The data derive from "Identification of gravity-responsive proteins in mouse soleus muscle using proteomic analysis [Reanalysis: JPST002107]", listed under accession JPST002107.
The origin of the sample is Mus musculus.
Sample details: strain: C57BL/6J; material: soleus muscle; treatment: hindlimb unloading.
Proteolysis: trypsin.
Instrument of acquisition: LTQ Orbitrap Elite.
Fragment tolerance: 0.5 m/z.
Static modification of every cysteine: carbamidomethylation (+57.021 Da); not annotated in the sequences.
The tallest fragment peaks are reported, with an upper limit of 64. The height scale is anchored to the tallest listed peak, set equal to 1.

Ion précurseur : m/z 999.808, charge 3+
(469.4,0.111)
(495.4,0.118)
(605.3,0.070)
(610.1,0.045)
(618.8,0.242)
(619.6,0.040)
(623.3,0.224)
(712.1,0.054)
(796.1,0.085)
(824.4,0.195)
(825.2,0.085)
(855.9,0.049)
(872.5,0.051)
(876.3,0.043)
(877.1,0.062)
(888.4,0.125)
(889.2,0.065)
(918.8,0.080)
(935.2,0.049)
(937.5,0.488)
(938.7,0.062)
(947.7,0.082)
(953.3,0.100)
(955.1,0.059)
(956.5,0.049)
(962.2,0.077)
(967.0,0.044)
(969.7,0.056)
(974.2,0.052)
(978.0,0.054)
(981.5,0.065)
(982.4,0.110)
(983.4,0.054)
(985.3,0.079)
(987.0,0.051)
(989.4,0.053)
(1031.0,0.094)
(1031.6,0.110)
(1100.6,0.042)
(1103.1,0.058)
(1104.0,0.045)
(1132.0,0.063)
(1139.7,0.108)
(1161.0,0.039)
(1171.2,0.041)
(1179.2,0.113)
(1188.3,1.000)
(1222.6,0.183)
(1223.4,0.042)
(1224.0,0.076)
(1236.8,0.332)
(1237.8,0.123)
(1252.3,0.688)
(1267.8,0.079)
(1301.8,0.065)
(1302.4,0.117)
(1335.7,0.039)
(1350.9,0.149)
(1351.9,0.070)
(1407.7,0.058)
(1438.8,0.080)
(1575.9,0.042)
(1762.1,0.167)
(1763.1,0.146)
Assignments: 937.5 y10+, 469.4 y10++, 1236.8 y13+ +P(+15.99)GE, 618.8 y13++, 712.1 y15++ +GE, 796.1 y17++ +PA, 824.4 y18++ +G, 888.4 y19++ +Q, 962.2 y20++ +F, 1103.1 y23++ +PQG, 1188.3 y25++ +P(+15.99)G, 1252.3 y27++ +GA, 1301.8 y28++ +V, 495.4 b6+, 623.3 b8+ +GA, 1350.9 b15+, 1407.7 b16+ +G, 1575.9 b18+ +PA, 1762.1 b20+ +GE, 1031.0 b23++ +P(+15.99)GE, 953.3 y20-H2O++, 981.5 y21-H2O++, 1179.2 y25-H2O++, 1222.6 b14+ or b27++, 938.7 y10+ M+1, 1237.8 y13+ M+1, 1351.9 b15+ M+1, 1763.1 b20+ M+1
Putative IDs: {"GPP(+15.99)GAVGAP(+15.99)GPQGFQGPAGEP(+15.99)GEPGQTGPAGPR": 0.35, "other": 0.65}
Precursor neutral mass: 2996.402 Da